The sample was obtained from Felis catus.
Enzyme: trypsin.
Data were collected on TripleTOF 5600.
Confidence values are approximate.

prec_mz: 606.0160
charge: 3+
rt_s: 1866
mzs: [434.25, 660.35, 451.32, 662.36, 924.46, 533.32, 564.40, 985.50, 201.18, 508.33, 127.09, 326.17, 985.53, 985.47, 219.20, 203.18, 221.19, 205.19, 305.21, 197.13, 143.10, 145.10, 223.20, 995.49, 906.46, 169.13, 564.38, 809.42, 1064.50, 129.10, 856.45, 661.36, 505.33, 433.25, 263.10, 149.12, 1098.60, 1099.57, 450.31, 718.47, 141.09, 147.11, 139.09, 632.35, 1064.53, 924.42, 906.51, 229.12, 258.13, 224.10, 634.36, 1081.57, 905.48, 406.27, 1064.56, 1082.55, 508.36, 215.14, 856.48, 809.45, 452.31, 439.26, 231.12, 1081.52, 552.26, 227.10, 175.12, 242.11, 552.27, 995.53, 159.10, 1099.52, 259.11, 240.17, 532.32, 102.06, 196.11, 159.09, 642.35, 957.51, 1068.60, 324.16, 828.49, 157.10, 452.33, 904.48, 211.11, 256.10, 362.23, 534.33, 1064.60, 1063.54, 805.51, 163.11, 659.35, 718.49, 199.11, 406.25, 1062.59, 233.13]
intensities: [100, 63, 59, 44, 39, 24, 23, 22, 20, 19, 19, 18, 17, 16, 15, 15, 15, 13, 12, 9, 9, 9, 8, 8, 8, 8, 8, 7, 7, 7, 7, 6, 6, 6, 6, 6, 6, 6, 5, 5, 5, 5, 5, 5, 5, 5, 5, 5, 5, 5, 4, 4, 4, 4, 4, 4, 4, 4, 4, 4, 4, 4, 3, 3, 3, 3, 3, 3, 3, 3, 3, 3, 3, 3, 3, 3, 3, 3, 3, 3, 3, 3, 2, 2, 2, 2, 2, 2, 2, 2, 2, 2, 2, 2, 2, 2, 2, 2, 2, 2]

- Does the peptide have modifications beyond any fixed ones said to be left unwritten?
  Yes. What should be reported: an iTRAQ 8-plex tag on the N-terminus and an iTRAQ 8-plex tag on K11.

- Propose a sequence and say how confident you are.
  1. [iTRAQ8plex]-EPEPVEILPGK[iTRAQ8plex] | very likely

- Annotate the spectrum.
  305.21 intact tag; 324.16 int. PEP; 326.17 int. EPV; 406.27 a1+; 434.25 b1+; 451.32 y1+; 508.33 y2+; 632.35 a3+; 642.35 b3-H2O+; 660.35 b3+; 718.47 y4+; 856.48 b5+; 957.51 a6+; 985.50 b6+; 1098.60 b7+